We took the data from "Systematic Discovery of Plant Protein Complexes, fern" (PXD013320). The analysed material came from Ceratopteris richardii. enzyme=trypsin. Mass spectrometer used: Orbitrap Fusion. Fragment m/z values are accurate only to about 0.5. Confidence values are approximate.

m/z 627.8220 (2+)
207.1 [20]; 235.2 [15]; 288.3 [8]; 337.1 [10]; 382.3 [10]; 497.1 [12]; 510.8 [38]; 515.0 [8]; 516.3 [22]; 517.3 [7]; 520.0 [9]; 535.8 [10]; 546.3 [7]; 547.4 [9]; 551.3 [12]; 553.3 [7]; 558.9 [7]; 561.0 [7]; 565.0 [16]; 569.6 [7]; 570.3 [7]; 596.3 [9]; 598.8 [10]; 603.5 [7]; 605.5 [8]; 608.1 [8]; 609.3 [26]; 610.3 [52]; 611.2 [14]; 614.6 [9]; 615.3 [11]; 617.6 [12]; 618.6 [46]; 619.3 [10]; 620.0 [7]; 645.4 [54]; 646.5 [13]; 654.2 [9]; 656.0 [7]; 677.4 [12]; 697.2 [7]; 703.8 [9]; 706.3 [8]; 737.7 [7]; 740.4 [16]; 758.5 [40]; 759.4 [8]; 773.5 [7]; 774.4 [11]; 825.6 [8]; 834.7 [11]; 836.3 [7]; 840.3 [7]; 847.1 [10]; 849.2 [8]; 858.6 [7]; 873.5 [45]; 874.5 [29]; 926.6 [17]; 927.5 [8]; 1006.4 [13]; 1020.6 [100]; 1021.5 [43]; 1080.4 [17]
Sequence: YAFDLEDLLR
Certainty: very high, 99%
PTMs: none
Calculated monoisotopic mass: 1253.6292 Da
Share of listed intensity explained: 62%
Backbone bonds with an ion: 8 of 9
Precursor neutral mass: 1253.629 Da
Order taken from the database: D7-L8
Labelled peaks: {"207.1": "a2", "235.2": "b2", "288.3": "y2", "382.3": "b3", "497.1": "b4", "510.8": "y8^2", "516.3": "y4", "517.3": "y4 isotope", "546.3": "y9^2", "610.3": "b5", "611.2": "b5 isotope", "618.6": "precursor-H2O^2", "645.4": "y5", "646.5": "y5 isotope", "740.4": "y6-H2O", "758.5": "y6", "759.4": "y6 isotope", "836.3": "b7-H2O", "873.5": "y7", "874.5": "y7 isotope", "1020.6": "y8", "1021.5": "y8 isotope", "1080.4": "b9"}